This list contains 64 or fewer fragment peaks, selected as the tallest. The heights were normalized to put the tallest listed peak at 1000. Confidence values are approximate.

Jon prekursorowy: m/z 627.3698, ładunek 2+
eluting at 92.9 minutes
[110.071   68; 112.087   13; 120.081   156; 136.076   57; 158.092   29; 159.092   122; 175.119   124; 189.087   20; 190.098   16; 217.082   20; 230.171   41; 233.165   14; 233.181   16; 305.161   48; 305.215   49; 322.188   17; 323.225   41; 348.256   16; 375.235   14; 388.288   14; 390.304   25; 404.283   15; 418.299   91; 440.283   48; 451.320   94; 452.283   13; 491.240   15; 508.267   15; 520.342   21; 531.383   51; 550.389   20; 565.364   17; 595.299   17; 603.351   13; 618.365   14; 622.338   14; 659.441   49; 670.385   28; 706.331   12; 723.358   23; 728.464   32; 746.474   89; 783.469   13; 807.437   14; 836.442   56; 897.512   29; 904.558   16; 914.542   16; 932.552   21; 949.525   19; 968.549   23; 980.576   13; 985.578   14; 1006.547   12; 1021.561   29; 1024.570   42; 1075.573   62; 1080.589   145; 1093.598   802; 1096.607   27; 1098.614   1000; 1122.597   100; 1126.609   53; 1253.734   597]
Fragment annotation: {"175.12": "y1+", "322.19": "y2+", "508.27": "y3+", "595.30": "y4+", "723.36": "y5+", "836.44": "y6+", "418.30": "b1+", "531.38": "b2+", "659.44": "b3+", "746.47": "b4+", "932.55": "b5+", "158.09": "y1-NH3+", "305.16": "y2-NH3+", "491.24": "y3-NH3+", "706.33": "y5-NH3+", "728.46": "b4-H2O+", "914.54": "b5-H2O+", "390.30": "a1+", "904.56": "a5+", "618.37": "parent-H2O++", "1253.73": "parent+", "112.09": "imm(R-NH3)", "120.08": "imm(F)", "159.09": "imm(W)", "305.22": "tag ion"}
Rank 1: (tmtpro)-LIQSWFR, 80%; or (tmtpro)-LLQSWFR, 20%

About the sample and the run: Material from Rattus norvegicus was analysed. The sample: material: hippocampus; time: young adult (8 weeks old at start); tmt mix: ethanol gavage and water gavage rats; fraction: 1. The digest was prepared with trypsin. Mass spectrometer: Q Exactive HF.